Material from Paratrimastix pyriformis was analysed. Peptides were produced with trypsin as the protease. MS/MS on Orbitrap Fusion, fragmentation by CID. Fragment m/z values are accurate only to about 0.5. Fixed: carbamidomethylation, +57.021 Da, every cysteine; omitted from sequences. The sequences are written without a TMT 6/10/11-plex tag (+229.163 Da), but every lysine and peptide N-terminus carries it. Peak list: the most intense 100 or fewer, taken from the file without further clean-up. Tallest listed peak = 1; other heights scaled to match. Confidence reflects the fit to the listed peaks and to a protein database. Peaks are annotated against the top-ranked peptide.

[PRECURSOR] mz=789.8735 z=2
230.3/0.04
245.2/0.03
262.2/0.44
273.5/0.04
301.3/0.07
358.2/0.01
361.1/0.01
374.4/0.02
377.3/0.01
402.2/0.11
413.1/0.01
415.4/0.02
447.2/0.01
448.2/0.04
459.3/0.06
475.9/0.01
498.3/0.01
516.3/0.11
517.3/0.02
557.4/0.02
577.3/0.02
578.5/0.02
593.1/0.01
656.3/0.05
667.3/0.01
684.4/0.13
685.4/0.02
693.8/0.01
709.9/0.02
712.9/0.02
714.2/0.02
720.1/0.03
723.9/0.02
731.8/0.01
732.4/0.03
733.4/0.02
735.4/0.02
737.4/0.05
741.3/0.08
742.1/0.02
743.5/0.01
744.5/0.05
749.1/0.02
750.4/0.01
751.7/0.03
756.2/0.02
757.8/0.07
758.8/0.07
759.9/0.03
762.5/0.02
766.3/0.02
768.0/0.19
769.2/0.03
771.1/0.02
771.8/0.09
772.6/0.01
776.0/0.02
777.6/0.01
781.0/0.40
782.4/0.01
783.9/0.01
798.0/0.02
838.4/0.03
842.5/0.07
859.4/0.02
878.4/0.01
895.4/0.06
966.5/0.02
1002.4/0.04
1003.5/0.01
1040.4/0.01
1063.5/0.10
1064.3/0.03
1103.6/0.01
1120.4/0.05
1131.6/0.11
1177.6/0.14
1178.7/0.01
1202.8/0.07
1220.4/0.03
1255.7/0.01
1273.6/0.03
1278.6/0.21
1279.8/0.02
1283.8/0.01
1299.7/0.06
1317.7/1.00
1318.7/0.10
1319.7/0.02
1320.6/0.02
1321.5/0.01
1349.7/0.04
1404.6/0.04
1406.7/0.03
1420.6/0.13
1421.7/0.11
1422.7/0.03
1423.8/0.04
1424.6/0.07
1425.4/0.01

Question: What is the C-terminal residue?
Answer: R, arginine.

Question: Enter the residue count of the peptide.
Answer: 14 residues in total.

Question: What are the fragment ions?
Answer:
y2 262.2
y4 448.2
y6 737.4
y7 838.4
y8 895.4
y9 966.5
y10 1063.5
y11 1120.4
y12 1177.6
y13 1278.6
b1 301.3
b2 402.2
b3 459.3
b4 516.3
b6 684.4
b8 842.5
b9 1002.4
b10 1131.6
b11 1202.8
b12 1317.7
b13 1404.6
y2-NH3 245.2
b12-H2O 1299.7
prec-H2O 2+ 781.0
b4 isotope 517.3
b6 isotope 685.4
b9 isotope 1003.5
y10 isotope 1064.3
y12 isotope 1178.7
y13 isotope 1279.8
b12 isotope 1318.7

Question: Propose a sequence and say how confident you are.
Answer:
1. ATGGPAGTCEADSR (confident, 99%)

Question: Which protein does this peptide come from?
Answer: Nicastrin (PAPYR_5294, A0ABQ8UHS9), residues 525 to 538.

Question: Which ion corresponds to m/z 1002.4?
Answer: The signal at m/z 1002.4 corresponds to b9, namely the first 9 residues (ATGGPAGTC), charge 1+.

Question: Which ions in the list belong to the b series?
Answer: b1, b2, b3, b4, b6, b8, b9, b10, b11, b12 and b13.

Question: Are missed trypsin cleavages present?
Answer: Count: 0.